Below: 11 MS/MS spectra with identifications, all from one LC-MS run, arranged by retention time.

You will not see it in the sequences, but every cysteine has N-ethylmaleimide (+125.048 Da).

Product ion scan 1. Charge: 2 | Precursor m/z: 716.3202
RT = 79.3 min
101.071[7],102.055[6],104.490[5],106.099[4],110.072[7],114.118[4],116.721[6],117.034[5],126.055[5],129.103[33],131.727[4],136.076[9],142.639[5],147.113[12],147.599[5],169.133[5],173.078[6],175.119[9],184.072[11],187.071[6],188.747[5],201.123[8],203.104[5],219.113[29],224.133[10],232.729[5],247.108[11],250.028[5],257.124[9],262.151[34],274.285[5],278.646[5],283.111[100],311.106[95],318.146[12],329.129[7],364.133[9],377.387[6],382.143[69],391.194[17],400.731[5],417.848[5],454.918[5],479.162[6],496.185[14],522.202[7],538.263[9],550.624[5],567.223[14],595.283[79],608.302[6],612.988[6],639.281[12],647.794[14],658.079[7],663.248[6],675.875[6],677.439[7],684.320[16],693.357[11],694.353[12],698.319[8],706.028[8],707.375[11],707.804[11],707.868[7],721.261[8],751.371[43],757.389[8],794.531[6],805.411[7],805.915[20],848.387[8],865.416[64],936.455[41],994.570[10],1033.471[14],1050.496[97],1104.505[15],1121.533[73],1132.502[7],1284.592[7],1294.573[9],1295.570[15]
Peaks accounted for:
175.12,y1 +R
262.15,y2 +S
391.19,y3 +E
538.26,y4 +F
595.28,y5 +G
694.35,y6 +V
751.37,y7 +G
865.42,y8 +N
936.46,y9 +A
1050.50,y10 +N
1121.53,y11 +A
1284.59,y12 +Y
311.11,b2 +M(+15.99)Y
382.14,b3 +A
496.19,b4 +N
567.22,b5 +A
848.39,y8-NH3
1033.47,y10-NH3
1104.51,y11-NH3
247.11,b2-CH4SO
318.15,b3-CH4SO
364.13,b3-H2O
479.16,b4-NH3
721.26,b7-NH3
283.11,a2
684.32,precursor-CH4SO++
707.80,precursor-NH3++
257.12,internal ANA
102.06,Imm-E
136.08,Imm-Y
Putative peptide: M(+15.99)YANANGVGFESR (99%)
Error: +0.7 ppm
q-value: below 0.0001
Taxon: Drosophila melanogaster
Observed mass: 1430.626 Da
Order not fixed by the main ion series: none

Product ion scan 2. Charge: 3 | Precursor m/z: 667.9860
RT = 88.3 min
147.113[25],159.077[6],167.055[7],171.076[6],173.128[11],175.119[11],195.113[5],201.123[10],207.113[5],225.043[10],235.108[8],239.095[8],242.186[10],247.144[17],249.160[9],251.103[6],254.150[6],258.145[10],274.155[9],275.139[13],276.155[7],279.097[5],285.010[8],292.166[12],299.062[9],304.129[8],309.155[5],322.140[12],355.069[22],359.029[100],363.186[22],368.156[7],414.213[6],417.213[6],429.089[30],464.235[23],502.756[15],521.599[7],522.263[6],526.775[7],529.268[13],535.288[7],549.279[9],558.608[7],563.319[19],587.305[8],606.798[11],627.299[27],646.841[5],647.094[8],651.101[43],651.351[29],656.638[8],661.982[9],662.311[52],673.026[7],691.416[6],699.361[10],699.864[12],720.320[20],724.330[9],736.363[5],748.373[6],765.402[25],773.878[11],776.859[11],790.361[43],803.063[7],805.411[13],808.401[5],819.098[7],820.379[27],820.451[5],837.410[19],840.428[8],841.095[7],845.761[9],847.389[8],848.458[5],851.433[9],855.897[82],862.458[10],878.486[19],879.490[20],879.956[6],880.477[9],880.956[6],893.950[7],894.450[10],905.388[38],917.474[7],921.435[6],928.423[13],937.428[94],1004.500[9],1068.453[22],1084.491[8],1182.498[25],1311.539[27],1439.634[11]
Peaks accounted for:
147.11,y1 +K
276.16,y2 +E
363.19,y3 +S
464.24,y4 +T
627.30,y5 +Y
790.36,y6 +Y
905.39,y7 +D
1068.45,y8 +Y
1182.50,y9 +N
1311.54,y10 +E
1439.63,y11 +K
720.32,y11++
776.86,y12++ +L
855.90,y14++ +AS
937.43,y15++ +Y
292.17,b2 +KY
563.32,b5 +ASL
691.42,b6 +K
820.45,b7 +E
549.28,b9++ +NY
606.80,b10++ +D
820.38,b13++ +YYT
928.42,b15++ +SE
258.15,y2-H2O
847.39,y14-NH3++
274.16,b2-H2O
275.14,b2-NH3
917.47,b8-NH3
661.98,precursor-H2O+++
662.31,precursor-NH3+++
159.08,internal AS
173.13,internal SL-CO
201.12,internal SL
207.11,internal YA-CO
235.11,internal YA
242.19,internal LK
251.10,internal YD-CO
279.10,internal YD
304.13,internal YAS-H2O
322.14,internal YAS
Putative peptide: KYASLKENYDYYTSEK (99%)
Error: -0.3 ppm
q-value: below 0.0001
Observed mass: 2000.936 Da
Order not fixed by the main ion series: A3-S4

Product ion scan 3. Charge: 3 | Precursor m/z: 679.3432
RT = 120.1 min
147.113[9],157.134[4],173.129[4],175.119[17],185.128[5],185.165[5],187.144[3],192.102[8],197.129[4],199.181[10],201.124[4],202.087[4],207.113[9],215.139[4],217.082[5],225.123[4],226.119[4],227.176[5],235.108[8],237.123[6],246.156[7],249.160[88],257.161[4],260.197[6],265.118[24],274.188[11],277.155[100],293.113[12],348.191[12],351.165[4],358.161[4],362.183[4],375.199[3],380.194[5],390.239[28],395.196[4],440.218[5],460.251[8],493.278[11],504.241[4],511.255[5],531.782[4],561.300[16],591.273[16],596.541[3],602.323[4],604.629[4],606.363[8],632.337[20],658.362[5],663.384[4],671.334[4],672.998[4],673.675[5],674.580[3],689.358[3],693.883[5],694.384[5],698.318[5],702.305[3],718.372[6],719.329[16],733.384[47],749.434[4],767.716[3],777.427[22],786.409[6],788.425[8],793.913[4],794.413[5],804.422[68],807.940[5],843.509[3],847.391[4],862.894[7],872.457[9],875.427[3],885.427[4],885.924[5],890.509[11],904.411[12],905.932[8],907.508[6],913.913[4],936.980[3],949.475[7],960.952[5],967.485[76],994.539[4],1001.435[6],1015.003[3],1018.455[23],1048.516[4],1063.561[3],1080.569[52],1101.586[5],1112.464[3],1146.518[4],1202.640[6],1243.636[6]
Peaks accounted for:
147.11,y1 +K
260.20,y2 +L
187.14,y3++ +L
1101.59,y9
1202.64,y10 +T
658.36,y11++ +L
693.88,y12++ +A
807.94,y14++ +DL
872.46,y15++ +E
936.98,y16++ +E
293.11,b2 +YE
265.12,a2
673.68,precursor-NH3+++
694.38,y12++ isotope
Putative peptide: YEEDLALTDDQNQKLLK (90%)
Error: -1.6 ppm
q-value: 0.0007
Observed mass: 2035.008 Da
Order not fixed by the main ion series: D4-L5, D9-K14

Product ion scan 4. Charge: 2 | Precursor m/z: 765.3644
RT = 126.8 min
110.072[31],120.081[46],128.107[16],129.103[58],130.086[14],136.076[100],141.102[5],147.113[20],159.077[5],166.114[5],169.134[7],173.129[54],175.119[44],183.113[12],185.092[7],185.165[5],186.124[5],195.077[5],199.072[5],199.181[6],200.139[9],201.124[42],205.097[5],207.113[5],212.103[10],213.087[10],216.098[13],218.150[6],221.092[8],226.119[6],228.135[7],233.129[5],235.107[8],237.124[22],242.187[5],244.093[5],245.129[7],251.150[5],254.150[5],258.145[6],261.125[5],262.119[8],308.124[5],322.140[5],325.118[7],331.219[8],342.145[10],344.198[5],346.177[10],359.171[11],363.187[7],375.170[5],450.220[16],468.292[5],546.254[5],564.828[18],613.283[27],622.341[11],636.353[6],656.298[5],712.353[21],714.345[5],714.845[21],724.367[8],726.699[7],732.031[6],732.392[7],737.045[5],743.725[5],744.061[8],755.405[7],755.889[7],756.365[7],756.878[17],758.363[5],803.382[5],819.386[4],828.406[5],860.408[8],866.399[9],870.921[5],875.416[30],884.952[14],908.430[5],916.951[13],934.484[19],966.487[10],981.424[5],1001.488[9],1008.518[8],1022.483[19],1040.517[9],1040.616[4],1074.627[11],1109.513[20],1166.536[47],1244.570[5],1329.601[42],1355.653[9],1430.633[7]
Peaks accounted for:
147.11,y1 +K
363.19,y3 +SE
450.22,y4 +S
613.28,y5 +Y
712.35,y6 +V
875.42,y7 +Y
1022.48,y8 +F
1109.51,y9 +S
1166.54,y10 +G
1329.60,y11 +Y
201.12,b2 +VT
129.10,y1-H2O
130.09,y1-NH3
258.15,y2-H2O
546.25,y9-H2O++
656.30,y11-H2O++
183.11,b2-H2O
346.18,b3-H2O
173.13,a2
207.11,internal SF-CO
221.09,internal YG
235.11,internal SF
308.12,internal YGS
322.14,internal TYG
120.08,Imm-F
136.08,Imm-Y
Putative peptide: VTYGSFYVYSSEK (99%)
Error: +3.7 ppm
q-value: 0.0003
Taxon: Drosophila melanogaster
Observed mass: 1528.714 Da
Order not fixed by the main ion series: V1-T2, S11-E12

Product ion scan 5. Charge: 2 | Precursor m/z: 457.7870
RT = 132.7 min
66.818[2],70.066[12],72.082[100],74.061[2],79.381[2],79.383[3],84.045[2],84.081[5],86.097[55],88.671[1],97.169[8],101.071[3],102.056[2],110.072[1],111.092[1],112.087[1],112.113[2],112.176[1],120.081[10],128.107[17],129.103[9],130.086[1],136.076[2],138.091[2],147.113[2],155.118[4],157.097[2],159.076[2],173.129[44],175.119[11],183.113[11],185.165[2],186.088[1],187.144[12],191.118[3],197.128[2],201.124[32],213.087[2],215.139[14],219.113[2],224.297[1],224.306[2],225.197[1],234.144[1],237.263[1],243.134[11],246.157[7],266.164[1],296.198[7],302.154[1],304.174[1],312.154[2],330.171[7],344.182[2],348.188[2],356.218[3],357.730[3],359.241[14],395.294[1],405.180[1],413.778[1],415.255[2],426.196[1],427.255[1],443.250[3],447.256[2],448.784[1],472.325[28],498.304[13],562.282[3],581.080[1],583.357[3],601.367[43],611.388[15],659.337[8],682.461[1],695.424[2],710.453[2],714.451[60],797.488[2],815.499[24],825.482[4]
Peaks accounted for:
175.12,y1 +R
246.16,y2 +A
359.24,y3 +L
472.33,y4 +L
601.37,y5 +E
714.45,y6 +L
357.73,y6++
815.50,y7 +T
201.12,b2 +VT
443.25,b4 +LE
583.36,y5-H2O
797.49,y7-H2O
183.11,b2-H2O
296.20,b3-H2O
173.13,a2
415.26,a4
448.78,precursor-H2O++
187.14,internal TL-CO
197.13,internal TL-H2O
215.14,internal TL
243.13,internal LE
344.18,internal TLE
356.22,internal LEL
427.26,internal ELLA
72.08,Imm-V
74.06,Imm-T
84.05,Imm-E-H2O
86.10,Imm-L/I
102.06,Imm-E
112.09,Imm-R-NH3
Putative peptide: VTLELLAR (99%)
Error: -0.2 ppm
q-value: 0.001
Taxon: Drosophila melanogaster
Observed mass: 913.559 Da
Order not fixed by the main ion series: none

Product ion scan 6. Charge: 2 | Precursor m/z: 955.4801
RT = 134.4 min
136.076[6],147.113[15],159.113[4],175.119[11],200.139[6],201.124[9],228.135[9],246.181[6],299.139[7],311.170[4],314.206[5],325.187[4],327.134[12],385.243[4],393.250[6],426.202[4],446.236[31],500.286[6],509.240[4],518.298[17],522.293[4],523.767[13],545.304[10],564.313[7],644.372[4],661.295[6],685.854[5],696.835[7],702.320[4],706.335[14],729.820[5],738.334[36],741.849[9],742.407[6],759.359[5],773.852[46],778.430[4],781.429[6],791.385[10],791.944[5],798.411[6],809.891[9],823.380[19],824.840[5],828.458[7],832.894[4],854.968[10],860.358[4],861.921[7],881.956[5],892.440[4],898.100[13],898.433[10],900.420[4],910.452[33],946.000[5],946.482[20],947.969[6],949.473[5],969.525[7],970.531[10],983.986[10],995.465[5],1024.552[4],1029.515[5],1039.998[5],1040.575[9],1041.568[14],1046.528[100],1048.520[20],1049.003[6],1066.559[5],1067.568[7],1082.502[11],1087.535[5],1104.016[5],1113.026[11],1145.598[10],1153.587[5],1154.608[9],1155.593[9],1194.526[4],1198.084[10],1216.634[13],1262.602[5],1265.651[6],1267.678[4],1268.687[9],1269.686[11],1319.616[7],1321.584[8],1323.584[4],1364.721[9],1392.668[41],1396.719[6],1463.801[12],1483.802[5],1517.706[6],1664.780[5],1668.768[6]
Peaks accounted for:
147.11,y1 +K
246.18,y2 +V
393.25,y3 +F
522.29,y4 +E
995.47,y9
1082.50,y10 +S
1392.67,y13 +PNV
696.84,y13++
1668.77,y15 +FE
518.30,b4
828.46,b7 +PNV
1087.54,b10 +SGD
1517.71,b14
759.36,b14++
1664.78,b15 +F
832.89,b15++
500.29,b4-H2O
946.48,precursor-H2O++
Putative peptide: KLFEPNVSGDATEEFVK (99%)
Error: -0.7 ppm
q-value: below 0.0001
Taxon: Drosophila melanogaster
Observed mass: 1908.946 Da
Order not fixed by the main ion series: K1-L2, F3-E4, P5-V7, G9-D10, A11-E13

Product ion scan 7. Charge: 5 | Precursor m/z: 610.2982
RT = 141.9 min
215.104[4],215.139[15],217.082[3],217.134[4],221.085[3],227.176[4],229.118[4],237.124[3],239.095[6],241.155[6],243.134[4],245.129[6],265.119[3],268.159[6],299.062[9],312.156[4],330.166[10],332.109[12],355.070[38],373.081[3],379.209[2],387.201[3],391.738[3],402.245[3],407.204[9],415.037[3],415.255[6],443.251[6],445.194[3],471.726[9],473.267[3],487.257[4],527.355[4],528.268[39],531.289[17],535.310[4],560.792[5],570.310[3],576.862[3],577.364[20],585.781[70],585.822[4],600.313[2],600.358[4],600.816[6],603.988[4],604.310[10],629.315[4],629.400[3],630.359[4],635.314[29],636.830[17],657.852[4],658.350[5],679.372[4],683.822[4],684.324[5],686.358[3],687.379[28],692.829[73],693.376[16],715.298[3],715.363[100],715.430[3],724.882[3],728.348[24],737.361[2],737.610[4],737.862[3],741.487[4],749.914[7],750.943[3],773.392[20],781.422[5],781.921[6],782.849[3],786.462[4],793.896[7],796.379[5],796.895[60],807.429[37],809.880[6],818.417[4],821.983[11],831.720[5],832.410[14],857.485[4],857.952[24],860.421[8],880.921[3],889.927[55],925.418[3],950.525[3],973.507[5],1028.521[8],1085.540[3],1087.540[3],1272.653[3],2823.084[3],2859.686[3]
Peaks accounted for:
379.21,y3 +FGR
535.31,y4 +R
268.16,y4++
407.20,y6++ +YD
471.73,y7++ +E
528.27,y8++ +L
585.78,y9++ +D
635.31,y10++ +V
692.83,y11++ +D
728.35,y12++ +A
809.88,y13++ +Y
831.72,y21+++
473.27,b8++
585.82,b10++ +PQ
657.85,b12++ +SG
715.36,b13++ +D
796.90,b14++ +Y
832.41,b15++ +A
889.93,b16++ +D
796.38,y6-NH3
925.42,y7-NH3
683.82,y11-H2O++
880.92,b16-H2O++
215.10,internal DV
229.12,internal DL
243.13,internal LE
658.35,b12++ isotope
684.32,y11-H2O++ isotope
Putative peptide: TSRPISFRPQSGDYADVDLEYDRFGR (99%)
Error: +0.4 ppm
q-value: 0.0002
Taxon: Drosophila melanogaster
Observed mass: 3046.455 Da
Order not fixed by the main ion series: T1-I5, S6-R8, P9-Q10, S11-G12, Y21-D22, F24-R26
Probable co-eluting peptide: ITDIIGKDDGLGVENLR (3+), giving b2 215.14, b3 330.17, y3 402.25, b4 443.25, y4 531.29, y5 630.36, y6 687.38, y8 857.49, b10 1028.52, y10 1087.54, y12 1272.65

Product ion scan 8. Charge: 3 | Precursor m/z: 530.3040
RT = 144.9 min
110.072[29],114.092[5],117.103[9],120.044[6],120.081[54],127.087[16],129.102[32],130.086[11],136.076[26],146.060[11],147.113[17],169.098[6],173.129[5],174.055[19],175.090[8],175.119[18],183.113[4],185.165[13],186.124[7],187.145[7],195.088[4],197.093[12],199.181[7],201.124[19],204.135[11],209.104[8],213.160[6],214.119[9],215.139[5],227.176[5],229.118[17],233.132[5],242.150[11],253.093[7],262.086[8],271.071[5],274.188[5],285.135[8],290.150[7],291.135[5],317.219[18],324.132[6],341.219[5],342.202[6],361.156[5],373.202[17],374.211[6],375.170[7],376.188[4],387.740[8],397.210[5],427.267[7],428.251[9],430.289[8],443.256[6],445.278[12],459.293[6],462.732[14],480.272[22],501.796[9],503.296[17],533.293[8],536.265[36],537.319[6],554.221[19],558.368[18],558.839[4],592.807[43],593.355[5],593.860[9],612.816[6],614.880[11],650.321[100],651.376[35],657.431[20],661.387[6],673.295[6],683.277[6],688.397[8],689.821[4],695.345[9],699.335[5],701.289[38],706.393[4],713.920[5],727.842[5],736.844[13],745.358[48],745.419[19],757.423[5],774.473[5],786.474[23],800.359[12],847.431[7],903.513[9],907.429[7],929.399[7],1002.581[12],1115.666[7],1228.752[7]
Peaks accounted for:
147.11,y1 +K
533.29,y5
661.39,y6 +K
774.47,y7 +L
387.74,y7++
903.51,y8 +E
1002.58,y9 +V
501.80,y9++
1115.67,y10 +I
1228.75,y11 +L
614.88,y11++
688.40,y12++ +M(+15.99)
745.42,y13++ +N
214.12,b2 +VN
361.16,b3 +M(+15.99)
129.10,y1-H2O
130.09,y1-NH3
428.25,y4-H2O
443.26,y8-H2O++
197.09,b2-NH3
186.12,a2
Putative peptide: VNM(+15.99)LIVELKSDALK (90%)
Error: -0.3 ppm
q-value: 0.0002
Taxon: Drosophila melanogaster
Observed mass: 1587.890 Da
Order not fixed by the main ion series: S10-L13
Probable co-eluting peptide: AHDTEFVEVIQLGK (3+), giving y2 204.14, b2 209.10, y3 317.22, b3 324.13, y4 445.28, b5 554.22, y6 657.43, b6 701.29, y7 786.47, b7 800.36, b8 929.40

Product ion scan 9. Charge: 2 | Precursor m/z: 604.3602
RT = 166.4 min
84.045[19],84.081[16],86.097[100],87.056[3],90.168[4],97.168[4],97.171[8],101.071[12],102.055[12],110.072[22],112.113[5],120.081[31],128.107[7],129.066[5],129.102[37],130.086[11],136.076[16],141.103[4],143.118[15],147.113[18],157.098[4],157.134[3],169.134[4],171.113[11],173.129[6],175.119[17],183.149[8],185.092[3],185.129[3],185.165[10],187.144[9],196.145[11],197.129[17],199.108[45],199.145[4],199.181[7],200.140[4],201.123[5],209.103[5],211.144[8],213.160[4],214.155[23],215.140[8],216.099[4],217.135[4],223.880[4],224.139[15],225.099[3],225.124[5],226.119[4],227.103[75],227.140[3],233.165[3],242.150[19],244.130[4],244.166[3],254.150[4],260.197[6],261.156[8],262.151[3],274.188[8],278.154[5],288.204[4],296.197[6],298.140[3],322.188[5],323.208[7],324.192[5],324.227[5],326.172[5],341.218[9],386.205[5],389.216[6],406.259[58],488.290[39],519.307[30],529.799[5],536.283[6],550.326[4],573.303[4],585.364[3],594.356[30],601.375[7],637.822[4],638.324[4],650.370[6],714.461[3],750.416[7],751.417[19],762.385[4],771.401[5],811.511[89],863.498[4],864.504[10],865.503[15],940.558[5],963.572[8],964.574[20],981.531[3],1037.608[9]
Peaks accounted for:
147.11,y1 +K
278.15,y2 +M
488.29,y4 +PL
601.38,y5 +I
714.46,y6 +L
811.51,y7 +P
406.26,y7++
940.56,y8 +E
1037.61,y9 +P
519.31,y9++
171.11,b2 +VA
129.10,y1-H2O
130.09,y1-NH3
143.12,a2
298.14,internal APE
324.23,internal PLI
550.33,internal PEPLI
84.05,Imm-E-H2O
84.08,Imm-K-NH3
86.10,Imm-L/I
102.06,Imm-E
Putative peptide: VAPEPLIPLMK (99%)
Error: +1.0 ppm
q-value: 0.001
Taxon: Drosophila melanogaster
Observed mass: 1206.706 Da
Order not fixed by the main ion series: V1-A2, P8-L9

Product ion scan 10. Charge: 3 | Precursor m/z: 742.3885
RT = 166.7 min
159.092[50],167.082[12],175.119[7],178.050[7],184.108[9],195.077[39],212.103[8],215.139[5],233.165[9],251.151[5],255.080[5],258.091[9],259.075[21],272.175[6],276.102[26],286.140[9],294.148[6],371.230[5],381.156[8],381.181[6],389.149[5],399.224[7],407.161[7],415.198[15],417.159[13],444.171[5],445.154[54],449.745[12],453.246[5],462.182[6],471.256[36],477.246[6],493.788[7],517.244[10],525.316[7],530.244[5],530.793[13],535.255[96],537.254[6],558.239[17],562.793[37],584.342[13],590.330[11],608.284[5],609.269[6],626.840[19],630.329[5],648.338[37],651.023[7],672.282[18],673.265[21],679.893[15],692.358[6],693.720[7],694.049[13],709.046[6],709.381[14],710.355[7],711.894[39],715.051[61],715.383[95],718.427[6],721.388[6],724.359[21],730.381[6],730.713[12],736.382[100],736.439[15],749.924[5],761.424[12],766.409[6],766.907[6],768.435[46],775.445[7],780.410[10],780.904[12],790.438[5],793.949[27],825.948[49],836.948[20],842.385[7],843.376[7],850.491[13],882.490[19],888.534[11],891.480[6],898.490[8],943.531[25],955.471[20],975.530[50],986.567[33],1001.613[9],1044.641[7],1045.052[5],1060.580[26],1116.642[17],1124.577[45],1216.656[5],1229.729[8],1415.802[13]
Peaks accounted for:
294.15,y2 +M(+15.99)K
381.18,y3 +S
535.26,y5 +PG
648.34,y6 +L
761.42,y7 +I
898.49,y8 +H
449.75,y8++
1124.58,y10 +PE
562.79,y10++
626.84,y11++ +K
711.89,y13++ +GL
768.44,y14++ +L
825.95,y15++ +D
882.49,y16++ +L
975.53,y17++ +W
276.10,b2 +QM(+15.99)
462.18,b3 +W
471.26,y5-CH4SO
517.24,y5-H2O
584.34,y6-CH4SO
630.33,y6-H2O
1060.58,y10-CH4SO
530.79,y10-CH4SO++
679.89,y13-CH4SO++
736.44,y14-CH4SO++
793.95,y15-CH4SO++
850.49,y16-CH4SO++
943.53,y17-CH4SO++
212.10,b2-CH4SO
258.09,b2-H2O
259.08,b2-NH3
444.17,b3-H2O
445.15,b3-NH3
558.24,b4-NH3
672.28,b5-H2O
673.27,b5-NH3
842.39,b7-H2O
843.38,b7-NH3
955.47,b8-H2O
724.36,b12-NH3++
780.41,b13-H2O++
780.90,b13-NH3++
836.95,b14-H2O++
736.38,precursor-H2O+++
251.15,internal HI
286.14,internal DLG
389.15,internal PGSM(+15.99)
399.22,internal LDLG
415.20,internal WLD
477.25,internal PEHI
590.33,internal PEHIL
159.09,Imm-W
Putative peptide: QM(+15.99)WLDLGLKPEHILPGSM(+15.99)K (99%)
Error: +2.4 ppm
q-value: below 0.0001
Observed mass: 2224.144 Da
Order not fixed by the main ion series: Q1-M2, G7-L8, P10-E11, P15-G16, M18-K19

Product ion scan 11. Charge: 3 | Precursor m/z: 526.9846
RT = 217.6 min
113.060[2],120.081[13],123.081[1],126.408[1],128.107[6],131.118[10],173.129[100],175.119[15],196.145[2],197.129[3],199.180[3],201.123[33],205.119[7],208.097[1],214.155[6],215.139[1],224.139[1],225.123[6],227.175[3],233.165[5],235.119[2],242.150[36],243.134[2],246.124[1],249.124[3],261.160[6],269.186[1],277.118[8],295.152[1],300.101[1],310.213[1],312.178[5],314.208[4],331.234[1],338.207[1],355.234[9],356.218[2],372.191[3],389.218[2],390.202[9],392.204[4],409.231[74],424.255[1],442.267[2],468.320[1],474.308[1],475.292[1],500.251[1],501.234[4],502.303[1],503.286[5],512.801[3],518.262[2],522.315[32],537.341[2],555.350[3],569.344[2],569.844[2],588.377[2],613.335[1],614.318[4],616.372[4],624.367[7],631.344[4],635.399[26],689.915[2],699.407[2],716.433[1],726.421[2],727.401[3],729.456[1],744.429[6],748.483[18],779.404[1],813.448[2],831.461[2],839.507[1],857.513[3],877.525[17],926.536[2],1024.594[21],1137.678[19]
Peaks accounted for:
175.12,y1 +R
312.18,y2 +H
409.23,y3 +P
205.12,y3++
522.32,y4 +L
635.40,y5 +L
748.48,y6 +L
877.53,y7 +E
1024.59,y8 +F
512.80,y8++
1137.68,y9 +L
569.34,y9++
689.92,y11++ +LQ
201.12,b2 +SI
314.21,b3 +L
442.27,b4 +Q
555.35,b5 +L
831.46,b7 +FE
295.15,y2-NH3
392.20,y3-NH3
624.37,y10-H2O++
424.26,b4-H2O
537.34,b5-H2O
813.45,b7-H2O
926.54,b8-H2O
173.13,a2
199.18,internal IL-CO
214.16,internal LQ-CO
215.14,internal EL-CO
225.12,internal EL-H2O
227.18,internal IL
233.17,internal LF-CO
235.12,internal PH
242.15,internal LQ
243.13,internal EL
249.12,internal FE-CO
261.16,internal LF
277.12,internal FE
338.21,internal ELL-H2O
355.23,internal ILQ
356.22,internal ELL
372.19,internal LFE-H2O
389.22,internal QLF
390.20,internal LFE
468.32,internal ILQL
502.30,internal LQLF
503.29,internal LFEL
518.26,internal QLFE
120.08,Imm-F
569.84,y9++ isotope
Putative peptide: SILQLFELLLPHR (99%)
Error: +1.7 ppm
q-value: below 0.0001
Taxon: Drosophila melanogaster
Observed mass: 1577.932 Da
Order not fixed by the main ion series: S1-I2

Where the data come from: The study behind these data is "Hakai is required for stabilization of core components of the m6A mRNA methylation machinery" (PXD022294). Sample source (organism): Drosophila melanogaster. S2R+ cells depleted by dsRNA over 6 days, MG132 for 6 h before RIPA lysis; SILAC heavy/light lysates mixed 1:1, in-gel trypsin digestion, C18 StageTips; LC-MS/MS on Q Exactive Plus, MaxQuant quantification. The sample: strain: S2R+; material: cells; genotype: control knockdown (lacZ dsRNA). The digestion used trypsin. The instrument was Q Exactive Plus, and the fragmentation method was HCD.